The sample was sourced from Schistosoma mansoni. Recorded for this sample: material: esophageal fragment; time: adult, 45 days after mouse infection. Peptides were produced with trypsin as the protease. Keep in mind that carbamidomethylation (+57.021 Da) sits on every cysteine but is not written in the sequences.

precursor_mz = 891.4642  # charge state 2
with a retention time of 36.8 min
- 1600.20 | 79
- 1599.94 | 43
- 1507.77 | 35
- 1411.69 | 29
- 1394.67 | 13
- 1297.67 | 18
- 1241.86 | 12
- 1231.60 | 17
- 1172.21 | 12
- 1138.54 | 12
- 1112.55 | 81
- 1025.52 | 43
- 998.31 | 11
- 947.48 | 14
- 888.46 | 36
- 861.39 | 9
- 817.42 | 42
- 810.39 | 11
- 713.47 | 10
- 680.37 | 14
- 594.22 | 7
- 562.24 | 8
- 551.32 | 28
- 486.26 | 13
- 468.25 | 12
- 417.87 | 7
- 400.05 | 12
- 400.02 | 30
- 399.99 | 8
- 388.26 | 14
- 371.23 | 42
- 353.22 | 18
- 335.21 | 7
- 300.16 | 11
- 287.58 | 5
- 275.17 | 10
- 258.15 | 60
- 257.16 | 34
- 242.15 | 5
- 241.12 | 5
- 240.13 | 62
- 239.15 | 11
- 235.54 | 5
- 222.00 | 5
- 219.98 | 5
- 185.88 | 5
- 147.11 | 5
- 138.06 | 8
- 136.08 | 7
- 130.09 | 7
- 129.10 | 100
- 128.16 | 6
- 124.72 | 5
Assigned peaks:
  147.11 y1
  275.17 y2
  388.26 y3
  551.32 y4
  680.37 y5
  817.42 y6
  888.46 y7
  1025.52 y8
  1112.55 y9
  1411.69 y12
  258.15 b2
  371.23 b3
  486.26 b4
  1231.60 b11
  1394.67 b12
  1507.77 b13
  129.10 y1-18
  130.09 y1-17
  257.16 y2-18
  240.13 b2-18
  241.12 b2-17
  353.22 b3-18
  468.25 b4-18
  242.15 LQ internal
  300.16 LDA internal
  136.08 imm Y
Candidate sequences:
#1 EKLDALSHAHEYLQK 99%
Formula: C79H124N22O25; Error: +1.7 ppm; Cleavages seen: 12 of 14; Taxon: Schistosoma mansoni; Neutral mass: 1780.914 Da